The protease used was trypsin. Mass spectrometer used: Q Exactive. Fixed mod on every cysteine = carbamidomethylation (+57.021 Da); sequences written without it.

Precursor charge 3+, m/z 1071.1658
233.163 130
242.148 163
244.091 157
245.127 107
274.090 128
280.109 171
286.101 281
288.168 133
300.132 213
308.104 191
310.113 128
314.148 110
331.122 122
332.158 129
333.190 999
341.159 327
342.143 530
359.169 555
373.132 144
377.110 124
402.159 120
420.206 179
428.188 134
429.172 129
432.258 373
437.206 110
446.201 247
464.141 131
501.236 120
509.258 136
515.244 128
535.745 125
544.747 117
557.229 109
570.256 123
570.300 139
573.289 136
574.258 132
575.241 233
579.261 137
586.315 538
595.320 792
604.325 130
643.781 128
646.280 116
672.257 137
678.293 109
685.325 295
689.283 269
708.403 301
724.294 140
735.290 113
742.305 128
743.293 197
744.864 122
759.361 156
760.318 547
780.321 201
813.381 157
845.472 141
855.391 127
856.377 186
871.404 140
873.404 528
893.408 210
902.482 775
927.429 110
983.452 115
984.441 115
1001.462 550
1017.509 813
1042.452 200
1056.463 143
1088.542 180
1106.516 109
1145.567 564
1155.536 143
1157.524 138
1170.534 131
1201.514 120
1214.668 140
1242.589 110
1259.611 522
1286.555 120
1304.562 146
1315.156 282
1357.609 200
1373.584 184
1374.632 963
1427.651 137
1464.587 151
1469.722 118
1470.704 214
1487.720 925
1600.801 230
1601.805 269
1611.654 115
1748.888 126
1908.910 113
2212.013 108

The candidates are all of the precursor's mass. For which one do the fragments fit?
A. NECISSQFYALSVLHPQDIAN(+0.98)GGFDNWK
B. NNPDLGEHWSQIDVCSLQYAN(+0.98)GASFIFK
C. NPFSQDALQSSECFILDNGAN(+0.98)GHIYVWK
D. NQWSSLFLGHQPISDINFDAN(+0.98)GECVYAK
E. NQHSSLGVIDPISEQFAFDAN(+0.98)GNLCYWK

NPFSQDALQSSECFILDNGAN(+0.98)GHIYVWK, choice C.

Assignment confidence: 95%
Fragment annotation: 333.190 -> y2 | 432.258 -> y3 | 595.320 -> y4 | 708.403 -> y5 | 902.482 -> y7 | 1017.509 -> y8 | 509.258 -> y8++ | 1088.542 -> y9 | 1145.567 -> y10 | 573.289 -> y10++ | 1259.611 -> y11 | 1374.632 -> y12 | 1487.720 -> y13 | 1600.801 -> y14 | 359.169 -> b3 | 446.201 -> b4 | 574.258 -> b5 | 689.283 -> b6 | 760.318 -> b7 | 873.404 -> b8 | 1001.462 -> b9 | 1304.562 -> b12 | 1464.587 -> b13 | 1611.654 -> b14 | 1242.589 -> y11-NH3 | 1357.609 -> y12-NH3 | 1470.704 -> y13-NH3 | 341.159 -> b3-H2O | 342.143 -> b3-NH3 | 428.188 -> b4-H2O | 429.172 -> b4-NH3 | 557.229 -> b5-NH3 | 672.257 -> b6-NH3 | 742.305 -> b7-H2O | 743.293 -> b7-NH3 | 855.391 -> b8-H2O | 856.377 -> b8-NH3 | 983.452 -> b9-H2O | 984.441 -> b9-NH3 | 1157.524 -> b11-H2O | 1286.555 -> b12-H2O | 242.148 -> internal-LQ | 244.091 -> internal-QD | 245.127 -> internal-PF | 280.109 -> internal-CF-CO | 308.104 -> internal-CF | 310.113 -> internal-N(+0.98)GH | 314.148 -> internal-PFS-H2O | 331.122 -> internal-SQD | 332.158 -> internal-PFS | 377.110 -> internal-SEC | 402.159 -> internal-SQDA | 464.141 -> internal-SSEC | 575.241 -> internal-PFSQD | 646.280 -> internal-PFSQDA | 1601.805 -> y14 13C